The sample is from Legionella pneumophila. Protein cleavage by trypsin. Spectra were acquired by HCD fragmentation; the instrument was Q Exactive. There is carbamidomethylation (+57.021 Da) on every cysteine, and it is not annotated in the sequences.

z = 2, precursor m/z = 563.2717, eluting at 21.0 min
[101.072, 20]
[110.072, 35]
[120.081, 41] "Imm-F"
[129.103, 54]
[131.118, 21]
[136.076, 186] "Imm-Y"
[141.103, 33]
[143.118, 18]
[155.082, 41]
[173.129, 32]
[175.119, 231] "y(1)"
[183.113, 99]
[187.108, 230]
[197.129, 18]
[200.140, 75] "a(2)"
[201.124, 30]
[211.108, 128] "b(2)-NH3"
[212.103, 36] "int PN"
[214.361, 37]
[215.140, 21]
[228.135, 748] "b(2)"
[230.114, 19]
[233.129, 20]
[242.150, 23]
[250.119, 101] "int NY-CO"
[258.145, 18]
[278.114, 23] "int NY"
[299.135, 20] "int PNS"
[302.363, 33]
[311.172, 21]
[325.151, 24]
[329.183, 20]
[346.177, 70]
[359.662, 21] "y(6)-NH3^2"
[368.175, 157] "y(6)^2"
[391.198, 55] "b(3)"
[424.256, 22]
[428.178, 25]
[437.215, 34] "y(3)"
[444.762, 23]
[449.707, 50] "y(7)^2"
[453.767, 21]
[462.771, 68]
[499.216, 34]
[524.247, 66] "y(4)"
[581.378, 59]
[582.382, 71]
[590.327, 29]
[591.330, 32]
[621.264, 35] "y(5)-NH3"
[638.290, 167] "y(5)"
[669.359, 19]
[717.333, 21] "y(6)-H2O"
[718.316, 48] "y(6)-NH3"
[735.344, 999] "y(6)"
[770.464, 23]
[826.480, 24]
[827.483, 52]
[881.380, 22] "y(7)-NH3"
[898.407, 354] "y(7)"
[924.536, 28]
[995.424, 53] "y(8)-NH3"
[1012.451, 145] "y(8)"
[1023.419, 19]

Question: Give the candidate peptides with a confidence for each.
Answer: INYPNSFDR - near certain, 99%

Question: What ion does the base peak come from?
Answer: The peak at m/z 735.344 is assigned to y(6), which represents the last 6 residues (PNSFDR), charge 1+.

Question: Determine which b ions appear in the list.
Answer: b2 and b3.

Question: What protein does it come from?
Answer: Lipoprotein (lssA, Q83XL0), residues 140 to 148 (not unique: other genes encoding it, 3).

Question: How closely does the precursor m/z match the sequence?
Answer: The m/z should be 563.2698 in theory, so the error is +3.4 ppm.